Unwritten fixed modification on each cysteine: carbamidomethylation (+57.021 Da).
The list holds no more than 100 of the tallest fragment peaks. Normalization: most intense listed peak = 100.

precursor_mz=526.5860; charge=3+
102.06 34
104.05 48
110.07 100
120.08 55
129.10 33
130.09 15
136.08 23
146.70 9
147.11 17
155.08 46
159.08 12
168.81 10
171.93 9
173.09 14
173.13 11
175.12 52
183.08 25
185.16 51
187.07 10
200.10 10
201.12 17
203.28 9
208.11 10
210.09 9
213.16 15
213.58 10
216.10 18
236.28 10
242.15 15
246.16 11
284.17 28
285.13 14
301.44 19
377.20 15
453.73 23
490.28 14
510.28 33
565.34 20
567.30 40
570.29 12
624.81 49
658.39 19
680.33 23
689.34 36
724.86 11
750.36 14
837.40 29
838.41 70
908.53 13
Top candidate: EAEDNIREMLMAR (near certain)
PTMs: none
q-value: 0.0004
Precursor neutral mass: 1576.736 Da
Order not shown by the fragments: E8-M9
Peak assignments: 175.12 is y_1; 246.16 is y_2; 377.20 is y_3; 490.28 is y_4; 750.36 is y_6; 453.73 is y_7(2+); 510.28 is y_8(2+); 567.30 is y_9(2+); 624.81 is y_10(2+); 689.34 is y_11(2+); 724.86 is y_12(2+); 680.33 is y_11-H2O(2+); 183.08 is b_2-H2O; 102.06 is a_1; 173.09 is a_2; 104.05 is imm. M

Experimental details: Biological source: Sus scrofa domesticus. Cleaved with trypsin. Setup: Q Exactive HF, HCD.